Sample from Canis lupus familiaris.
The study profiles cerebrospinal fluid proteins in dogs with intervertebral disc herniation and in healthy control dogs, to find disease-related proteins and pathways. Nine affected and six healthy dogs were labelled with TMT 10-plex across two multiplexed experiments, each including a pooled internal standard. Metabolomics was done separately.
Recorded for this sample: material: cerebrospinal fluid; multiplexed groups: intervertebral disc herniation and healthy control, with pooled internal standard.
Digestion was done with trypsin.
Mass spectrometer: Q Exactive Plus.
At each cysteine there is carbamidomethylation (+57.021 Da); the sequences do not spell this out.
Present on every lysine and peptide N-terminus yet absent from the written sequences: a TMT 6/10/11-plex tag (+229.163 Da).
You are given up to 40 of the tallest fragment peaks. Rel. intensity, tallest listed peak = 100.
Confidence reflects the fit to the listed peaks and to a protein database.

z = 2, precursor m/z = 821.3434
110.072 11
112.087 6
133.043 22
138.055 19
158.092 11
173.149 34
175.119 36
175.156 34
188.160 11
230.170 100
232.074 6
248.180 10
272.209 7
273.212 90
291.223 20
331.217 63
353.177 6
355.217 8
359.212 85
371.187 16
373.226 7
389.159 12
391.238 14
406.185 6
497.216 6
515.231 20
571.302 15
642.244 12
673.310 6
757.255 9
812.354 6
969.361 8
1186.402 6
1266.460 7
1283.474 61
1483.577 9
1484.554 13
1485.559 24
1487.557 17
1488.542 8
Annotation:
y(1): 175.119
y(3): 406.185
y(8): 969.361
y(10): 1186.402
y(11): 1283.474
y(11)^2: 642.244
b(1): 359.212
b(4): 673.310
y(1)-NH3: 158.092
y(3)-NH3: 389.159
y(11)-NH3: 1266.460
a(1): 331.217
precursor-H2O^2: 812.354
imm R-NH3: 112.087
imm C(cam): 133.043
intact tag: 230.170
Peptide: EPGCGCCSVCAR 90%
Modifications: only the fixed ones
Theoretical neutral mass: 1640.6730 Da
Cleavages seen: 5 of 11
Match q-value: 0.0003
Residues the ladder does not order: G3-C4, G5-V9, C10-A11